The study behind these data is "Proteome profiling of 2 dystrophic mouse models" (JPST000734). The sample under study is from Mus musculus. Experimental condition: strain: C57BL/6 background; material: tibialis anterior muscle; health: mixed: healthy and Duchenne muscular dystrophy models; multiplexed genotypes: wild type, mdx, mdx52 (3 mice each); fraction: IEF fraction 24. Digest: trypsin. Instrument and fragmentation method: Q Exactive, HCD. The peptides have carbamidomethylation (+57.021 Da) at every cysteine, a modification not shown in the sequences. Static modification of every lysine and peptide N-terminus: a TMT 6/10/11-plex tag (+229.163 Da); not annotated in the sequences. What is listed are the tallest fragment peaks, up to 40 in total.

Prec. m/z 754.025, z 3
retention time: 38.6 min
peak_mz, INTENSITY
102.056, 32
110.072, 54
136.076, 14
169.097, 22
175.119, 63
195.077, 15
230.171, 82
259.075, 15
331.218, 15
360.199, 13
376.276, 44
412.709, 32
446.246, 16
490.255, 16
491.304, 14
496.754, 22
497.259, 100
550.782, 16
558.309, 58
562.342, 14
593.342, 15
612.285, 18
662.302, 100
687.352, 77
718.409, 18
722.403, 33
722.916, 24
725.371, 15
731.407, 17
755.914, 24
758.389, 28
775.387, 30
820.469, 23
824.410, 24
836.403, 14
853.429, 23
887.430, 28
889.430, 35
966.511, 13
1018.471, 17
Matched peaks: 175.12 y1 | 360.20 y3 | 497.26 y4 | 612.29 y5 | 725.37 y6 | 853.43 y7 | 966.51 y8 | 490.26 b2 | 662.30 b4 | 775.39 b5 | 889.43 b6 | 1018.47 b7 | 836.40 y7-NH3 | 102.06 Imm-E | 110.07 Imm-H | 230.17 intact tag
Top hit: MEGDLNEM(ox)EIQLN(deam)HANR, 99%
PTMs: oxidation on M8 and deamidation on N13
Molecular formula: C89[13C]4H151N26[15N]O34S2
Explained intensity: 51%
Bond coverage: 12 of 16
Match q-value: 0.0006
Observed mass: 2259.053 Da
Stretches of unproven order: M1-E2, G3-D4, M8-E9, A15-N16